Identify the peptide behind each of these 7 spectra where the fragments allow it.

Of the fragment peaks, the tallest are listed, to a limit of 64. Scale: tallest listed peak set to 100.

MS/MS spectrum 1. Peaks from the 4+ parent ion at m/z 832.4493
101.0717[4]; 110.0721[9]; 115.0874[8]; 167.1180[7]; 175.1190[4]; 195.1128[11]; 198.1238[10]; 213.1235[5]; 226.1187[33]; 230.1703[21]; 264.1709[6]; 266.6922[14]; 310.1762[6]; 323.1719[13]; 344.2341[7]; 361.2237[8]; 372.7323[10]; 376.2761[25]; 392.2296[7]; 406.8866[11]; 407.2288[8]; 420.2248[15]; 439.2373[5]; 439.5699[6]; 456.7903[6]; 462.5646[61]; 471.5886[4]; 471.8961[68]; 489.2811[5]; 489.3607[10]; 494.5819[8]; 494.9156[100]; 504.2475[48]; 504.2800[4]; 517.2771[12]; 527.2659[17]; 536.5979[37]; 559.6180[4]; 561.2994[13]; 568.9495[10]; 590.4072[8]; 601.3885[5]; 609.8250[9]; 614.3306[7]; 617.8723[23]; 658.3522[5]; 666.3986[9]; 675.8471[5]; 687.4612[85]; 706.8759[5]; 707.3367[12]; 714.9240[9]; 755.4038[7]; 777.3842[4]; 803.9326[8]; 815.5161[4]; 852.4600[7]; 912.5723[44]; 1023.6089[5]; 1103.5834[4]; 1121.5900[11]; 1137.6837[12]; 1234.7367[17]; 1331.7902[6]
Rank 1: (+229.16)-VLSHDRDS(+79.97)PPPPPPPPPPPQPQPTLK(+229.16)
Confidence: 0.65
Next best: (+229.16)-VLS(+79.97)HDRDSPPPPPPPPPPPQPQPTLK(+229.16) (0.30)
Peak labels, taking the likeliest candidate:
m/z 101.0717: immonium Q
m/z 110.0721: immonium H
m/z 167.1180: int. PP-CO
m/z 195.1128: int. PP
m/z 198.1238: int. PQ-CO
m/z 226.1187: int. PQ
m/z 230.1703: intact tag
m/z 323.1719: int. PPQ
m/z 344.2341: y4^2
m/z 376.2761: y1
m/z 420.2248: int. PPPQ
m/z 456.7903: y6^2
m/z 471.8961: b10^3
m/z 489.3607: y2
m/z 504.2475: b11^3
m/z 517.2771: int. PPPPQ
m/z 536.5979: b12^3
m/z 561.2994: b8-H3PO4^2
m/z 568.9495: b13^3
m/z 590.4072: y3
m/z 609.8250: b9-H3PO4^2
m/z 614.3306: int. PPPPPQ
m/z 617.8723: y9^2
m/z 658.3522: b10-H3PO4^2
m/z 666.3986: y10^2
m/z 687.4612: y4
m/z 706.8759: b11-H3PO4^2
m/z 707.3367: b10^2
m/z 714.9240: y11^2
m/z 755.4038: b12-H3PO4^2
m/z 803.9326: b13-H3PO4^2
m/z 815.5161: y5
m/z 852.4600: b14-H3PO4^2
m/z 912.5723: y6
m/z 1023.6089: y7-NH3
m/z 1121.5900: b8-H3PO4
m/z 1137.6837: y8
m/z 1234.7367: y9
m/z 1331.7902: y10

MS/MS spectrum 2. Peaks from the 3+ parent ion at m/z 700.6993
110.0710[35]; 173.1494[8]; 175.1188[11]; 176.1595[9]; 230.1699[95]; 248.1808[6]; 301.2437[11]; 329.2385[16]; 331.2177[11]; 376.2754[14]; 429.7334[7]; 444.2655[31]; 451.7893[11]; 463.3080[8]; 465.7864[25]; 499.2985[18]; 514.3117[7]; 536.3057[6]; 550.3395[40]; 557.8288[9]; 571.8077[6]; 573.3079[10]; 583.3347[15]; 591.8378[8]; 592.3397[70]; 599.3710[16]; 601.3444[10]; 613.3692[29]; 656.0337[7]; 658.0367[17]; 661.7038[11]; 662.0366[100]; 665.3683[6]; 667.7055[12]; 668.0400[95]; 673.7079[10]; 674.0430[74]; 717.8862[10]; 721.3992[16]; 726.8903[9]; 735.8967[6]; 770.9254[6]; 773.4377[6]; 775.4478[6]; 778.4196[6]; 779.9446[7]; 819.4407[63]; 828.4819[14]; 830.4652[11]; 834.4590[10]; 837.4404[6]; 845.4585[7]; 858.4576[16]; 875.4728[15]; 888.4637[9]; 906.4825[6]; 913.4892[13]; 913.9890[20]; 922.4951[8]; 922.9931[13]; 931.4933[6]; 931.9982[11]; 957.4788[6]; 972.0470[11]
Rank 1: (+229.16)-VDEK(+229.16)PSS(+79.97)PGDSSK(+229.16)
Confidence: 0.95
Peak labels:
m/z 230.1699: intact tag
m/z 301.2437: a1
m/z 329.2385: b1
m/z 376.2754: y1
m/z 444.2655: b2
m/z 463.3080: y2
m/z 465.7864: b4^2
m/z 514.3117: b5^2
m/z 550.3395: y3
m/z 557.8288: b6^2
m/z 573.3079: b3
m/z 592.3397: b7-H3PO4^2
m/z 665.3683: y4
m/z 668.0400: precursor-H3PO4^3
m/z 726.8903: b10-H3PO4^2
m/z 819.4407: y6
m/z 837.4404: y12-H3PO4^2
m/z 888.4637: y7-H3PO4

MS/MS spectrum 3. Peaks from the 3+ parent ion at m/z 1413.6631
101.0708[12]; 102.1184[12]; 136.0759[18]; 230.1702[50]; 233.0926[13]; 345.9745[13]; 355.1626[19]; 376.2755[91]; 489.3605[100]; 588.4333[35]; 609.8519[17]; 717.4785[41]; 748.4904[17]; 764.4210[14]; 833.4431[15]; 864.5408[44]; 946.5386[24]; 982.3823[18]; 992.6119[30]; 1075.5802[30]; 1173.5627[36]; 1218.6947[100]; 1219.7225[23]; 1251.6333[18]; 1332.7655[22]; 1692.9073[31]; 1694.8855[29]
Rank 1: (+229.16)-YGSLNS(+79.97)LESTSSSGIGSYSTQMSGTDNPEQFEVLK(+229.16)
Confidence: 0.65
Peak labels:
m/z 101.0708: immonium Q
m/z 136.0759: immonium Y
m/z 230.1702: intact tag
m/z 355.1626: int. PEQ
m/z 376.2755: y1
m/z 489.3605: y2
m/z 588.4333: y3
m/z 609.8519: y8^2
m/z 717.4785: y4
m/z 764.4210: b5
m/z 833.4431: b6-H3PO4
m/z 864.5408: y5
m/z 992.6119: y6
m/z 1075.5802: b8-H3PO4
m/z 1218.6947: y8

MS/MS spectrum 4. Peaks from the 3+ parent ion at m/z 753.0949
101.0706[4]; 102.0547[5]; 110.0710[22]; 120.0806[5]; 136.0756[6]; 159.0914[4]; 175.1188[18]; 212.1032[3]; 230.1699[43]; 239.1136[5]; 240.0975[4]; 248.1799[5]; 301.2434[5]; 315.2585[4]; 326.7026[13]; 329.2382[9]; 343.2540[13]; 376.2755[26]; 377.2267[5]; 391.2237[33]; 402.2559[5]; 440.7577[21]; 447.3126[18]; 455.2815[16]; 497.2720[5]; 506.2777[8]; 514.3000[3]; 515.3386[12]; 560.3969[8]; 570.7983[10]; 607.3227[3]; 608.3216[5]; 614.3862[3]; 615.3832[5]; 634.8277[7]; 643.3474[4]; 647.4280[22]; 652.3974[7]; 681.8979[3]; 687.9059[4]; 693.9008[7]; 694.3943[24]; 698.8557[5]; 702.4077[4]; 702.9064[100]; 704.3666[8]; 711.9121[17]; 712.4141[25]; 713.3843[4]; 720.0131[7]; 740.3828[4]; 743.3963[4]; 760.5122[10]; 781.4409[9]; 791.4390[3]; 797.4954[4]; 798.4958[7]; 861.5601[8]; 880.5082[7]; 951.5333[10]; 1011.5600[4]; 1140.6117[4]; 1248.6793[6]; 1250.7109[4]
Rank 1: (+229.16)-TAIHEVMEQQTISIAK(+229.16)
Confidence: 0.99
Peak labels:
m/z 101.0706: immonium Q
m/z 102.0547: immonium E
m/z 110.0710: immonium H
m/z 230.1699: intact tag
m/z 326.7026: b4^2
m/z 376.2755: y1
m/z 391.2237: b5^2
m/z 402.2559: b2
m/z 440.7577: b6^2
m/z 447.3126: y2
m/z 497.2720: b7-H2O^2
m/z 506.2777: b7^2
m/z 515.3386: b3
m/z 560.3969: y3
m/z 570.7983: b8^2
m/z 634.8277: b9^2
m/z 647.4280: y4
m/z 652.3974: b4
m/z 698.8557: b10^2
m/z 740.3828: b11-H2O^2
m/z 760.5122: y5
m/z 781.4409: b5
m/z 861.5601: y6
m/z 880.5082: b6

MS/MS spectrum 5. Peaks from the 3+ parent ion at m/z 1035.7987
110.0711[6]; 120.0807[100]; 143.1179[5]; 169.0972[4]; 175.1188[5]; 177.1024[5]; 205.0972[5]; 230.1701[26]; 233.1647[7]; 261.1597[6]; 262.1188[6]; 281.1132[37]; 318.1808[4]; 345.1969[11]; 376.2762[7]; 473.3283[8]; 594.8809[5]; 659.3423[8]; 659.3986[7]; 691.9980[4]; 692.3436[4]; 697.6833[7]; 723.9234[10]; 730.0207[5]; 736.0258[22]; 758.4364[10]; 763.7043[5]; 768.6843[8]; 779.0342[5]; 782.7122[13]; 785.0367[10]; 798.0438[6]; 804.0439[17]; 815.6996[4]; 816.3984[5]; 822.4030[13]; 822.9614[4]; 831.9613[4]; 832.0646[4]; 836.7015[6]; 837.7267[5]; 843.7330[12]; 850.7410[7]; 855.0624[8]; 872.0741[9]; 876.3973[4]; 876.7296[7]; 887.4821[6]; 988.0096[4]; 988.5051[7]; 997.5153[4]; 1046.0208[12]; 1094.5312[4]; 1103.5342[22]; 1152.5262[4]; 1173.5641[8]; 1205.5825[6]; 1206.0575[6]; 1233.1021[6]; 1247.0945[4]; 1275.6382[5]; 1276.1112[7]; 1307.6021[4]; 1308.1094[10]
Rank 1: (+229.16)-DEK(+229.16)K(+229.16)EES(+79.97)EESDDDM(+15.99)GFGLFD
Confidence: 0.95
Peak labels:
m/z 120.0807: immonium F
m/z 177.1024: int. GF-CO
m/z 205.0972: int. GF
m/z 230.1701: intact tag
m/z 233.1647: int. LF-CO
m/z 261.1597: int. LF
m/z 262.1188: int. GFG
m/z 281.1132: y2
m/z 318.1808: int. FGL
m/z 345.1969: b1
m/z 594.8809: b4^2
m/z 659.3986: b5^2
m/z 723.9234: b6^2
m/z 758.4364: b7-H3PO4^2
m/z 822.9614: b8-H3PO4^2
m/z 887.4821: b9-H3PO4^2
m/z 988.5051: b11-H3PO4^2
m/z 1046.0208: b12-H3PO4^2
m/z 1103.5342: b13-H3PO4^2
m/z 1152.5262: b13^2
m/z 1307.6021: b17-H3PO4^2
m/z 1308.1094: b17-H3PO4^2 13C

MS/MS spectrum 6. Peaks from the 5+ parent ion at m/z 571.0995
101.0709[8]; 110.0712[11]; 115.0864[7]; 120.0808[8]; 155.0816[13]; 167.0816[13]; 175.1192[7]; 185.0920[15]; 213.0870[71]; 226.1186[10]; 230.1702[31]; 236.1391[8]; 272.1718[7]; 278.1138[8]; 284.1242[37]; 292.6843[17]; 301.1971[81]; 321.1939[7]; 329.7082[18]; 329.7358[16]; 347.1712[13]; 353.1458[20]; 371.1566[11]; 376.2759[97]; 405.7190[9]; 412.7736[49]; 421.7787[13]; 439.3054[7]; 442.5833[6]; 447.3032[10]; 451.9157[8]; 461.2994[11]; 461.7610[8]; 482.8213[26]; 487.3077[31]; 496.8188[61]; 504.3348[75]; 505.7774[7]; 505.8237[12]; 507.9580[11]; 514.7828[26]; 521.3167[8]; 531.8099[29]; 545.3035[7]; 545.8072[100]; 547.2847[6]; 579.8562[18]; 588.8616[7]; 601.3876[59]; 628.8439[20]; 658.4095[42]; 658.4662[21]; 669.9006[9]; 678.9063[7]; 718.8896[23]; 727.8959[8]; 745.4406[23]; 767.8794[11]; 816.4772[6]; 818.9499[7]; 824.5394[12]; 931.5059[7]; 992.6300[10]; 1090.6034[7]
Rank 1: (+229.16)-AK(+229.16)PS(+79.97)PAPS(+79.97)PTISAPDASGPQK(+229.16)
Confidence: 0.90
Next best: (+229.16)-AK(+229.16)PS(+79.97)PAPSPT(+79.97)ISAPDASGPQK(+229.16) (0.05)
Peak labels, taking the likeliest candidate:
m/z 101.0709: immonium Q
m/z 155.0816: int. GP
m/z 185.0920: int. PD-CO
m/z 213.0870: int. PD
m/z 226.1186: int. PQ
m/z 230.1702: intact tag
m/z 284.1242: int. APD
m/z 292.6843: y3-NH3^2
m/z 301.1971: y3^2
m/z 321.1939: y4-NH3^2
m/z 329.7082: y4^2
m/z 329.7358: b2^2
m/z 371.1566: int. SAPD
m/z 376.2759: y1
m/z 412.7736: b4-H3PO4^2
m/z 461.2994: b5-H3PO4^2
m/z 461.7610: b4^2
m/z 487.3077: y2-NH3
m/z 496.8188: b6-H3PO4^2
m/z 504.3348: y2
m/z 505.7774: y8-H2O^2
m/z 514.7828: y8^2
m/z 545.8072: b6^2
m/z 601.3876: y3
m/z 628.8439: b8-H3PO4^2
m/z 658.4095: y4
m/z 658.4662: b2
m/z 727.8959: b10-H3PO4^2
m/z 745.4406: y5
m/z 767.8794: b10-H2O^2
m/z 816.4772: y6
m/z 824.5394: b4-H3PO4
m/z 931.5059: y7
m/z 992.6300: b6-H3PO4
m/z 1090.6034: b6

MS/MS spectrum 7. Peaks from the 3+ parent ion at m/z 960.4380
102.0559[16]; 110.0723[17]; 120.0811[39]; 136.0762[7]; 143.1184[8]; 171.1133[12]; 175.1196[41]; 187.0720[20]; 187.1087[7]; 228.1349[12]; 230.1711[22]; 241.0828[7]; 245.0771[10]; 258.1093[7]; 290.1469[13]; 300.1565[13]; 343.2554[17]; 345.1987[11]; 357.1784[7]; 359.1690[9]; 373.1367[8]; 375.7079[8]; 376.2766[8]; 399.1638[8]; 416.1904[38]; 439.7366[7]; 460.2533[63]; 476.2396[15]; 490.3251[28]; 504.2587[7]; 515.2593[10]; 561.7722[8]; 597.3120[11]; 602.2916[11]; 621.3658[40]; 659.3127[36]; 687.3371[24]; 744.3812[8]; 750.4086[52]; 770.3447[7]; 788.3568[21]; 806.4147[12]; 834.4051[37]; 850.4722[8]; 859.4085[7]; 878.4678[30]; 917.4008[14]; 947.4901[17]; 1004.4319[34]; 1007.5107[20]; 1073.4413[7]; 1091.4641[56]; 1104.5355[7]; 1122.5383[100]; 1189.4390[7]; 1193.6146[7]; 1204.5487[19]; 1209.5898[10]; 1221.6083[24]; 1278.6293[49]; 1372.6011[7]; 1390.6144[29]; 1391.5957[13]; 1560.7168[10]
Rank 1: (+229.16)-LFMEQEDVGLGELSSEEGSVGS(+79.97)DR
Confidence: 0.99
Peak labels:
m/z 102.0559: immonium E
m/z 120.0811: immonium F
m/z 143.1184: int. GL-CO
m/z 171.1133: int. GL
m/z 175.1196: y1
m/z 187.0720: int. GE
m/z 187.1087: int. SV
m/z 228.1349: int. GLG
m/z 230.1711: intact tag
m/z 245.0771: int. ED
m/z 258.1093: int. EQ
m/z 290.1469: y2
m/z 300.1565: int. LGE
m/z 343.2554: b1
m/z 357.1784: int. GLGE
m/z 359.1690: y3-H3PO4
m/z 373.1367: int. QED
m/z 416.1904: y4-H3PO4
m/z 490.3251: b2
m/z 515.2593: y5-H3PO4
m/z 602.2916: y6-H3PO4
m/z 621.3658: b3
m/z 659.3127: y7-H3PO4
m/z 750.4086: b4
m/z 788.3568: y8-H3PO4
m/z 850.4722: a5
m/z 878.4678: b5
m/z 917.4008: y9-H3PO4
m/z 1004.4319: y10-H3PO4
m/z 1007.5107: b6
m/z 1091.4641: y11-H3PO4
m/z 1104.5355: b7-H2O
m/z 1122.5383: b7
m/z 1189.4390: y11
m/z 1193.6146: a8
m/z 1204.5487: y12-H3PO4
m/z 1221.6083: b8
m/z 1278.6293: b9
m/z 1390.6144: y14-H3PO4

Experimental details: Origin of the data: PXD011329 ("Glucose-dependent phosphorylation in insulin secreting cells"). Sample organism: Rattus norvegicus. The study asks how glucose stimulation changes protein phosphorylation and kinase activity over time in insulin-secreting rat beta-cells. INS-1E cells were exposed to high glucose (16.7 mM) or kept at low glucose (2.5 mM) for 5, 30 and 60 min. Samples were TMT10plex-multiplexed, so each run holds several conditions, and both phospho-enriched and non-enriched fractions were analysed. Protein cleavage by trypsin. Instrument = LTQ Orbitrap Elite.